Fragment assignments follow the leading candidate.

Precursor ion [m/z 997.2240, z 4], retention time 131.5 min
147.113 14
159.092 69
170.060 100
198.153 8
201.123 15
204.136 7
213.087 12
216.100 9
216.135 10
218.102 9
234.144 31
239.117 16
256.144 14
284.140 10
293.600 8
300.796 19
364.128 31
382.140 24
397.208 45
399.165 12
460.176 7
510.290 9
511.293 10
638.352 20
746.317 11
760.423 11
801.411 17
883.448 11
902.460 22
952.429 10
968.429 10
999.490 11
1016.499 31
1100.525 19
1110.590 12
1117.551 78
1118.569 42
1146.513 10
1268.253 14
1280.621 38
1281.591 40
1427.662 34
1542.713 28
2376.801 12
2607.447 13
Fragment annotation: y1 +K at 147.113, y2 +S at 234.144, y3 +Y at 397.208, y4 +I at 510.290, y5 +Q at 638.352, y6 +Y at 801.411, y7 +T at 902.460, y8 +N at 1016.499, y9 +T at 1117.551, y10 +Y at 1280.621, y11 +F at 1427.662, y12 +D at 1542.713, b2 +WP at 284.140, b3 +D at 399.165, y2-H2O at 216.135, y8-NH3 at 999.490, y9-NH3 at 1100.525, a2 at 256.144, int. TV at 201.123, int. PD at 213.087, int. NT at 216.100, immonium W at 159.092
Match: WPDFNTVVVRPQEQEM(+15.99)KDDLDFYTNTYQIYSK
Estimated confidence: good
PTMs: oxidation on M16; Precursor mass error: +3.8 ppm; Protein: Glycine N-acyltransferase (Glyat, Q5PQT3); Protein positions: 50-81; Protein's organism: Rattus norvegicus; Observed mass: 3984.867 Da; Stretches of unproven order: W1-P2, F4-L20

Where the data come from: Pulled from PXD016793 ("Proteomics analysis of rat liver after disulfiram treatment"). This sample is of Rattus norvegicus origin. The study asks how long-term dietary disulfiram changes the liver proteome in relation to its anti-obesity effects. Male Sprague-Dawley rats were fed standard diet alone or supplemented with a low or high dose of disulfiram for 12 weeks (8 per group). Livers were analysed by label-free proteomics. Sample conditions: strain: Sprague-Dawley; material: liver; treatment: none (standard diet alone); dose: 0 mg/kg body weight; medium: standard diet; time: 12 weeks. The peptides come from proteins digested with trypsin. For these measurements the instrument was Q Exactive and fragmentation was done by HCD.